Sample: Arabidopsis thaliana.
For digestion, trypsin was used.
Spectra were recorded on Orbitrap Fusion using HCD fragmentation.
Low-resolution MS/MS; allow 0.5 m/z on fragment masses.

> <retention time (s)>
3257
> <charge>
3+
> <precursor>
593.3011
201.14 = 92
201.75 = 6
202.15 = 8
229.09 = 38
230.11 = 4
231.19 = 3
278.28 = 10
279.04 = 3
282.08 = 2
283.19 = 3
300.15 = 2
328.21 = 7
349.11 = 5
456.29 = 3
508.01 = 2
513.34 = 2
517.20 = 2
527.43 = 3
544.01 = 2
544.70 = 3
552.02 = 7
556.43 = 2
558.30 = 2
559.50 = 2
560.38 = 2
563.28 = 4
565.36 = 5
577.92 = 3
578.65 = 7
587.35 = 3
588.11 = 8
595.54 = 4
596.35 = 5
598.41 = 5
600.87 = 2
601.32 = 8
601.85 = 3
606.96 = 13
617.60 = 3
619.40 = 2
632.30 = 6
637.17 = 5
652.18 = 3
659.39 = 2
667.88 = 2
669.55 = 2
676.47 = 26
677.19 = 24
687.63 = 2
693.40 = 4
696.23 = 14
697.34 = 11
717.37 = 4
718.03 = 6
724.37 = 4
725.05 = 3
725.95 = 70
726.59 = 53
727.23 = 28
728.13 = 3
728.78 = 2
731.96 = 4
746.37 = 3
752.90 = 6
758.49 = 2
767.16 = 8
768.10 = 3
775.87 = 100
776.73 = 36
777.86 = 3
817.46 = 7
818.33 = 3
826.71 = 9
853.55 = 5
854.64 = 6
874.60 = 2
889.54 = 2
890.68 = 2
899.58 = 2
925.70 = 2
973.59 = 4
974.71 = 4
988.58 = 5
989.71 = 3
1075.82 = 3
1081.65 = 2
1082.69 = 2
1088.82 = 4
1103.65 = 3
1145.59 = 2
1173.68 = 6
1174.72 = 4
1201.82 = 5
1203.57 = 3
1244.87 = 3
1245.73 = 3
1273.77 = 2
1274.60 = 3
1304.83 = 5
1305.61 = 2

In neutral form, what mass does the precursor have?
1776.881 Da = 3 × (m/z − 1.00728).

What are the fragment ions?
278.28 y2 +MK, 724.37 y6, 676.47 y11²⁺, 725.95 y12²⁺ +V, 775.87 y13²⁺ +V, 229.09 b2 +DL, 328.21 b3 +V, 601.32 b10²⁺, 201.14 a2, 300.15 a3

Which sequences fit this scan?
  DLVVNRLDEFNNAMK (very high, 99%)

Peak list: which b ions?
b2, b3 and b10.

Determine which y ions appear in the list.
y2, y6, y11, y12 and y13.

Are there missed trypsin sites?
The count is 1, after R6.

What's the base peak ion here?
That's y13²⁺ at m/z 775.87, in other words the last 13 residues (VVNRLDEFNNAMK), charge 2+.